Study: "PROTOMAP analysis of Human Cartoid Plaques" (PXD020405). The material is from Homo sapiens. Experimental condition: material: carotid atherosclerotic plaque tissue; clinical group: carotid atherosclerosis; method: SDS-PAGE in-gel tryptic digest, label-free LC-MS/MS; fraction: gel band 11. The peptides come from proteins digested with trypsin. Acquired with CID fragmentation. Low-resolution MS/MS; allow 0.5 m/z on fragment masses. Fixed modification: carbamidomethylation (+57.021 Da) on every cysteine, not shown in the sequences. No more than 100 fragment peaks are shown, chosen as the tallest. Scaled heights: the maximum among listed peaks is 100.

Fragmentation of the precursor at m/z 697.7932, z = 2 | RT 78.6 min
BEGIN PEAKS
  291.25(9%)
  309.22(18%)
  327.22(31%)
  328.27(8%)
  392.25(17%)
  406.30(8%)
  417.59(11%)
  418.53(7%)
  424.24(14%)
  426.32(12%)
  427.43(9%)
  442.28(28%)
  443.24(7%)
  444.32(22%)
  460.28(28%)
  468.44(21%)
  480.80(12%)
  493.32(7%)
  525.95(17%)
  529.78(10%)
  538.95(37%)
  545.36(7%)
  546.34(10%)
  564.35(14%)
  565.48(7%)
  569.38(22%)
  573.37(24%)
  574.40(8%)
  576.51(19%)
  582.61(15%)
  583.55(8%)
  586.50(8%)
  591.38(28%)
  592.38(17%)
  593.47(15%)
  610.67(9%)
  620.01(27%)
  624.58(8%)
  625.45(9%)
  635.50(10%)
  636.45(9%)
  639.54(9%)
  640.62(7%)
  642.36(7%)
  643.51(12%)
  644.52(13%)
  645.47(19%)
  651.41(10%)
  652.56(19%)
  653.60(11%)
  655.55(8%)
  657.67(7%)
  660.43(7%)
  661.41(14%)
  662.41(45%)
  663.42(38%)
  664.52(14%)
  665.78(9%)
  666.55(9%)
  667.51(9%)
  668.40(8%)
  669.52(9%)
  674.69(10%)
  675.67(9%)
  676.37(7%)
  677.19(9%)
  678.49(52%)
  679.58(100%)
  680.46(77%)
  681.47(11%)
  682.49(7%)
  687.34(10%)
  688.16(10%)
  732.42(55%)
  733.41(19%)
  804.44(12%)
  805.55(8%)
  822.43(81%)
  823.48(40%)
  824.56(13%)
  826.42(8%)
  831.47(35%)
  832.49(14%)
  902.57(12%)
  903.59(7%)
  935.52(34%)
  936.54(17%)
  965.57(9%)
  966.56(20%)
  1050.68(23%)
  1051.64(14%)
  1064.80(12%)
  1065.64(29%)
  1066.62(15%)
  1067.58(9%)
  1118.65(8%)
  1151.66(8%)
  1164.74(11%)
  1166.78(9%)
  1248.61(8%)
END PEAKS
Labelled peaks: 327.22 = b4-18; 426.32 = y3-18; 442.28 = b5-18; 444.32 = y3; 460.28 = b5; 468.44 = y7^2+; 525.95 = y8^2+; 545.36 = a6; 573.37 = b6 or y4-18; 576.51 = y9^2+; 591.38 = y4; 620.01 = y10^2+; 655.55 = y11^2+; 662.41 = y5; 804.44 = b8; 805.55 = b8 iso1; 822.43 = y6; 823.48 = y6 iso1; 935.52 = y7; 936.54 = y7 iso1; 1050.68 = y8; 1051.64 = y8 iso1; 1151.66 = y9; 1248.61 = b11
Sequences that fit:
1. (fo)-GASTDICAFCHK, 85%
2. something else, 15%
PTMs: formylation on the N-terminus
Theoretical neutral mass: 1393.5755 Da
Precursor mass error: -2.6 ppm
Intensity explained: 33%
Protein match: Filamin-binding LIM protein 1 (FBLIM1, Q8WUP2)
Measured neutral mass: 1393.572 Da